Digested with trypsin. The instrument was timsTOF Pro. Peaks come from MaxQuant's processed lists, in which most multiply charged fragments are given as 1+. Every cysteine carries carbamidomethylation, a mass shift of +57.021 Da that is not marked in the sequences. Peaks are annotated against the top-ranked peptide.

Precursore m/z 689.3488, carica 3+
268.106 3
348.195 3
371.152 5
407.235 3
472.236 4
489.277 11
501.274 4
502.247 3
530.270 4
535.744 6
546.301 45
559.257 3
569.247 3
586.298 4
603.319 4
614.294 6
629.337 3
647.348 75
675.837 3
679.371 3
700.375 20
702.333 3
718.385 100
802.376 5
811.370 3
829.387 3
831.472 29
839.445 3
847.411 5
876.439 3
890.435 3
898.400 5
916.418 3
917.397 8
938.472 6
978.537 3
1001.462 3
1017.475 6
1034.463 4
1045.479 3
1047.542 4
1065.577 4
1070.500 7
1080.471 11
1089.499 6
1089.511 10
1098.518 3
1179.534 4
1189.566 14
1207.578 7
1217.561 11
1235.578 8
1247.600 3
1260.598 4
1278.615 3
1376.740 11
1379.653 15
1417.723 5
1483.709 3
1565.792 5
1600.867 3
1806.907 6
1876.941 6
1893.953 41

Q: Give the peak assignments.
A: y4+ at 489.277, y5+ at 546.301, y6+ at 647.348, y7+ at 718.385, y8+ at 831.472, y9+ at 978.537, y10+ at 1065.577, y13+ at 1417.723, y15++ at 839.445, y16+ at 1806.907, y17+ at 1893.953, b5+ at 502.247, b9+ at 1001.462, b11+ at 1235.578, y6-H2O+ at 629.337, y7-H2O+ at 700.375, y8-H2O++ at 407.235, y10-H2O+ at 1047.542, y17-NH3+ at 1876.941, y17-H2O++ at 938.472, b4-H2O+ at 371.152, b10-H2O+ at 1070.500, b10-H2O++ at 535.744, b11-H2O+ at 1217.561, a11+ at 1207.578, int(SFL) at 348.195

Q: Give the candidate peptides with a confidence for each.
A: ATSEIFHSQSFLATGSNLR (prob. 99%)

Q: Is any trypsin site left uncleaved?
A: Zero missed sites.